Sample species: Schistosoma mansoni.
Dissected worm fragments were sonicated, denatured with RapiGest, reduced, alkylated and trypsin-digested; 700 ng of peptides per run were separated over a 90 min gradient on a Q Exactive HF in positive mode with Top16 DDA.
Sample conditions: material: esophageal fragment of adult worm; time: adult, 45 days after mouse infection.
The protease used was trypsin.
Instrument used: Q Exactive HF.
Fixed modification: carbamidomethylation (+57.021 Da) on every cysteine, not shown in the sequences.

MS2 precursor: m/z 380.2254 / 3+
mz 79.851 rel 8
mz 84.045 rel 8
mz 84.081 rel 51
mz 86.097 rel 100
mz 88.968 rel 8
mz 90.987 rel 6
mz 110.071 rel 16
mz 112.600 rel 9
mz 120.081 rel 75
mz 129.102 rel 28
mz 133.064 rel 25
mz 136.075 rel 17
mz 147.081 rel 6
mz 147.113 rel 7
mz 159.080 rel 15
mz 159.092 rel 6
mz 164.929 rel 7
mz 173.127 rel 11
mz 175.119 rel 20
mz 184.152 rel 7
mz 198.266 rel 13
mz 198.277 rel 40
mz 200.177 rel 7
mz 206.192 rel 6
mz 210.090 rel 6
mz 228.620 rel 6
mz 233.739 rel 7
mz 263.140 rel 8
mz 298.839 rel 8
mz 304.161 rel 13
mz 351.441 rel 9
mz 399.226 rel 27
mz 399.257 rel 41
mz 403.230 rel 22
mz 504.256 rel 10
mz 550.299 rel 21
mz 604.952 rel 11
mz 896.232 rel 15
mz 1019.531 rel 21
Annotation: 175.119 y1 | 304.161 y2 | 403.230 y3 | 550.299 y4 | 200.177 a2 | 84.045 immonium E-H2O | 84.081 immonium K-NH3 | 86.097 immonium L/I | 120.081 immonium F
Peptide: KVFLTFVER (prob. 98%)
Mods: none; Elemental formula: C55H87N13O13; Bond coverage: 4 of 8; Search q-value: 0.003; Observed mass: 1137.654 Da; Residues whose order the peaks leave open: K1-T5